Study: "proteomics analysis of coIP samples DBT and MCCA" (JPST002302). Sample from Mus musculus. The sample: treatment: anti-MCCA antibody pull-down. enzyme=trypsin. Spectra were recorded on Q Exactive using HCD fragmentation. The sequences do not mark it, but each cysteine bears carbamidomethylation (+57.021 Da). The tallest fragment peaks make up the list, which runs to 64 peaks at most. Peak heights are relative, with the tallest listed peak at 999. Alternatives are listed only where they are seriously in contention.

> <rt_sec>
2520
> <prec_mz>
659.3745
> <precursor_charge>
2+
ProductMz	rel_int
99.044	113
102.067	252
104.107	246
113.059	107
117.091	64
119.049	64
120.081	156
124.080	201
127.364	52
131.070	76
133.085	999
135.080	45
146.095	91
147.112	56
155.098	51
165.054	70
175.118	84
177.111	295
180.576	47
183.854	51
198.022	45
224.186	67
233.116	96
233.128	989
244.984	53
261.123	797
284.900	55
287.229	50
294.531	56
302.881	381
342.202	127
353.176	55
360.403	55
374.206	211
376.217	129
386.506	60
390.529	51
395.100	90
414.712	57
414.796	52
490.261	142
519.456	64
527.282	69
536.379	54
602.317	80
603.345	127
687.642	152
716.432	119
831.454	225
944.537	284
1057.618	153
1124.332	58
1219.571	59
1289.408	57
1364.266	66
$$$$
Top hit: (+26)-SFLLDLLNATGK
Confidence: 75%
Could also be: none
Precursor neutral mass: 1316.734 Da
Peak annotations: 120.081 (imm. F), 147.112 (y1), 233.128 (a2), 261.123 (b2), 342.202 (internal LLD), 374.206 (b3), 376.217 (y4), 490.261 (y5), 602.317 (b5), 603.345 (y6), 716.432 (y7), 831.454 (y8), 944.537 (y9), 1057.618 (y10)